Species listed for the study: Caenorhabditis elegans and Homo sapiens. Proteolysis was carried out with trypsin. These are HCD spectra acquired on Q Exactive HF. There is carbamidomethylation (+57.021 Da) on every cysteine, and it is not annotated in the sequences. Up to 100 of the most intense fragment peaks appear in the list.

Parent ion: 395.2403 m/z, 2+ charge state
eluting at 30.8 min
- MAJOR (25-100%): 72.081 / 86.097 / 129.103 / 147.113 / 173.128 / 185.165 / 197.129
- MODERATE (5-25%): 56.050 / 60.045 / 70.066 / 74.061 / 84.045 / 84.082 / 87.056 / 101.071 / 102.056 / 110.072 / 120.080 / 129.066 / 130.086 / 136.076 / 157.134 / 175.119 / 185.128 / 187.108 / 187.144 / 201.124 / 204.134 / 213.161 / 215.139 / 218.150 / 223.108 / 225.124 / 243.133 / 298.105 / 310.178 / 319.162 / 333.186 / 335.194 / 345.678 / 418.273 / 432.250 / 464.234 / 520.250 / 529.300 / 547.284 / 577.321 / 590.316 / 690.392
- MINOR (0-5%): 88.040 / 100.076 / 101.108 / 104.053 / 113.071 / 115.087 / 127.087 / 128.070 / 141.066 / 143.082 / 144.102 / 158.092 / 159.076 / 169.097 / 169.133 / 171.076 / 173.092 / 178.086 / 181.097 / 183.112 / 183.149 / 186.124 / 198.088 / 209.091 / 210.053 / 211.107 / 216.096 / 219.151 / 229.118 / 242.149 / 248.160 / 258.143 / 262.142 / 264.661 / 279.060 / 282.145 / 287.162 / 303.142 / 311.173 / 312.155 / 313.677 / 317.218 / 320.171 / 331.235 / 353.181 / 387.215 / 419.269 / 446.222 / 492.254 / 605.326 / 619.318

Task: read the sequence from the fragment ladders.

Given a precursor m/z of 395.2403 and a charge of 2+, the neutral mass equals 788.466 Da.

y series, read from the C-terminus, beginning at water plus a proton (19.018):
y1 147.113: +128.095 = K
y2 248.160: +101.047 = T
y3 335.194: +87.034 = S
y4 464.234: +129.040 = E
y5 577.321: +113.087 = L/I
Step from the final y ion to the whole peptide (MH+): 212.15 = a mass that would fit L/I + V

Reading, N- to C-terminus: (212.15 Da)LESTK (unresolved stretches are given as masses). L is written for L/I.

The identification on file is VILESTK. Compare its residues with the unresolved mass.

VI accounts for the 212.15 gap (calc. 212.152).
Calculated mass 788.464 Da; observed 788.466 Da.

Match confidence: 0.99
Peak identities:
60.045: imm. S
72.081: imm. V
74.061: imm. T
84.045: imm. E-H2O
84.082: imm. K-NH3
86.097: imm. L/I
101.108: imm. K
102.056: imm. E
129.103: y(1)-H2O
130.086: y(1)-NH3
147.113: y(1)
185.165: a(2)
213.161: b(2)
248.160: y(2)
335.194: y(3)
446.222: y(4)-H2O
464.234: y(4)
577.321: y(5)